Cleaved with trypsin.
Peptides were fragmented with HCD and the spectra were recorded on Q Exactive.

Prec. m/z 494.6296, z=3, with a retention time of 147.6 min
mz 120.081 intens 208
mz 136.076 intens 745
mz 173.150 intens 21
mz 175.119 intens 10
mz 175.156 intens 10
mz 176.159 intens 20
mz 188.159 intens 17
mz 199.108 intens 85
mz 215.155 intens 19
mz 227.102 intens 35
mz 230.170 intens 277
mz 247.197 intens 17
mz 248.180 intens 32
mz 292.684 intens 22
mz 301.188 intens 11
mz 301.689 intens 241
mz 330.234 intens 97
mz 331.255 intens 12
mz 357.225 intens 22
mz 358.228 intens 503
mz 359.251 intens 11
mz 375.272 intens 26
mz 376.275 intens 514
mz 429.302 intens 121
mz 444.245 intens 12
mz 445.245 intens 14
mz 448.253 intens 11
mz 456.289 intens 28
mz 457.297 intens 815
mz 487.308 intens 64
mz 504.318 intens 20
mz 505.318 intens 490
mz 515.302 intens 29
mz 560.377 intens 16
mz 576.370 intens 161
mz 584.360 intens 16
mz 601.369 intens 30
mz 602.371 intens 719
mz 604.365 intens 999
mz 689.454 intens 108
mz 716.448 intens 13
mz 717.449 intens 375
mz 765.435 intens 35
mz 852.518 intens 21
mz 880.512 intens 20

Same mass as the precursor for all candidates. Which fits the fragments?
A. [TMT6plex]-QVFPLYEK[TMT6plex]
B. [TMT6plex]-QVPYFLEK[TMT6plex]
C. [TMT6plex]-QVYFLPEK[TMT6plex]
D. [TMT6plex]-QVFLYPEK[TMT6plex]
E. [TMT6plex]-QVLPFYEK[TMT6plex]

D, i.e. [TMT6plex]-QVFLYPEK[TMT6plex]. Matches (b and y ions) = 5 for A, 4 for B, 7 for C, 10 for D and 4 for E.

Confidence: confident, 99%
Fragment ions: b3 = 604.37, b2 = 457.30, immonium Y = 136.08, y3 = 602.37, y1 = 376.28, b1 = 358.23, y2 = 505.32, b4 = 717.45, whole tag = 230.17, y3^2 = 301.69, immonium F = 120.08, a3 = 576.37, a2 = 429.30, a4 = 689.45, a1 = 330.23, int PE-28 = 199.11, y2-18 = 487.31, y4 = 765.44, int PE = 227.10, y3-18^2 = 292.68, a5 = 852.52, b5 = 880.51, y3-18 = 584.36, y1-17 = 359.25